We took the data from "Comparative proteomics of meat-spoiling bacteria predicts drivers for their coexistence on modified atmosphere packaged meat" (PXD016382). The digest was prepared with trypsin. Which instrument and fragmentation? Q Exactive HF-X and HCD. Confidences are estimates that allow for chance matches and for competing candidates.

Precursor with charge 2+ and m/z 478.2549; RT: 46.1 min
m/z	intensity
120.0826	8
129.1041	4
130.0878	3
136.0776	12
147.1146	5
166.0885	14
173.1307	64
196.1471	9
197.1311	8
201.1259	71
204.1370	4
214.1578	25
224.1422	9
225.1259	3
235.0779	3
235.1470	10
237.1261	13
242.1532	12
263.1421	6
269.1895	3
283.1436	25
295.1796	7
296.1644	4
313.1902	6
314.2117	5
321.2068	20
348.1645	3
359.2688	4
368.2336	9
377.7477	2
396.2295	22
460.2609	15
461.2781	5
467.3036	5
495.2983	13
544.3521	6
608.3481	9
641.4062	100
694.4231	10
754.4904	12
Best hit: M[Oxidation]SIFGSIGK
Certainty: probable, 90%
Other possibilities: n/a
Molecular formula: C42H70N10O13S; Calculated monoisotopic mass: 954.4845 Da; Mass error: +11.3 ppm; Neutral mass: 954.495 Da; Stretches of unproven order: M1-S2, G5-I7
Fragment matches: 147.1146 is y1, 204.1370 is y2, 461.2781 is y5, 608.3481 is y6, 235.0779 is b2, 348.1645 is b3, 129.1041 is y1-18, 130.0878 is y1-17, 296.1644 is y6-17(2+), 120.0826 is F immonium
Probable second peptide in the scan: SLIPGQIVK [z=2] - 201.1259 is b2, 314.2117 is b3, 359.2688 is y3, 544.3521 is y5, 641.4062 is y6, 754.4904 is y7